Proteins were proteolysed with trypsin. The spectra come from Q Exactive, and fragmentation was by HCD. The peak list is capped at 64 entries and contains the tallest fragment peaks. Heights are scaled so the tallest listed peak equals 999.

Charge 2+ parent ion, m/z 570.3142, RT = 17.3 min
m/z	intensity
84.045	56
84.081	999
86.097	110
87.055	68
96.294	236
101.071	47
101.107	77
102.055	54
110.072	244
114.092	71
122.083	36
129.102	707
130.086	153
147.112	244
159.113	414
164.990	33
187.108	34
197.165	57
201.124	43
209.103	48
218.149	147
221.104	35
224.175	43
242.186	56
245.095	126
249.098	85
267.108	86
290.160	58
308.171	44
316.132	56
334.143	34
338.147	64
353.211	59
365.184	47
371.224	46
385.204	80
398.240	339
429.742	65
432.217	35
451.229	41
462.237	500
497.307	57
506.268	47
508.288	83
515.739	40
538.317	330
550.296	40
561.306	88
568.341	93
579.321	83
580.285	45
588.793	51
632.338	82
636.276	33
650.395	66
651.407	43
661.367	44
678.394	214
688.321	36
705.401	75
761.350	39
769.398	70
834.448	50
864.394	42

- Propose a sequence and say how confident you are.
  KLEHAVPM[Oxidation]AK (prob. 0.99)

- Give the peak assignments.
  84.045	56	immonium E-18
84.081	999	immonium K-17
86.097	110	immonium L/I
87.055	68	n/a
96.294	236	n/a
101.071	47	n/a
101.107	77	a(1)
102.055	54	immonium E
110.072	244	immonium H
114.092	71	n/a
122.083	36	n/a
129.102	707	y(1)-18
130.086	153	y(1)-17
147.112	244	y(1)
159.113	414	n/a
164.990	33	n/a
187.108	34	n/a
197.165	57	n/a
201.124	43	y(2)-17
209.103	48	n/a
218.149	147	y(2)
221.104	35	n/a
224.175	43	b(2)-18
242.186	56	b(2)
245.095	126	n/a
249.098	85	n/a
267.108	86	n/a
290.160	58	n/a
308.171	44	internal HAV
316.132	56	internal PM[Oxidation]A
334.143	34	n/a
338.147	64	internal EHA
353.211	59	n/a
365.184	47	y(3)
371.224	46	b(3)
385.204	80	y(7)^2+
398.240	339	y(4)-64
429.742	65	n/a
432.217	35	n/a
451.229	41	internal LEHA
462.237	500	y(4)
497.307	57	y(5)-64
506.268	47	y(9)^2+
508.288	83	b(4)
515.739	40	n/a
538.317	330	precursor-64^2+
550.296	40	n/a
561.306	88	y(5)
568.341	93	y(6)-64
579.321	83	b(5)
580.285	45	n/a
588.793	51	n/a
632.338	82	y(6)
636.276	33	n/a
650.395	66	a(6)
651.407	43	n/a
661.367	44	b(6)-17
678.394	214	b(6)
688.321	36	n/a
705.401	75	y(7)-64
761.350	39	n/a
769.398	70	y(7)
834.448	50	y(8)-64
864.394	42	n/a

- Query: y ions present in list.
  y1, y2, y3, y4, y5, y6, y7 and y9.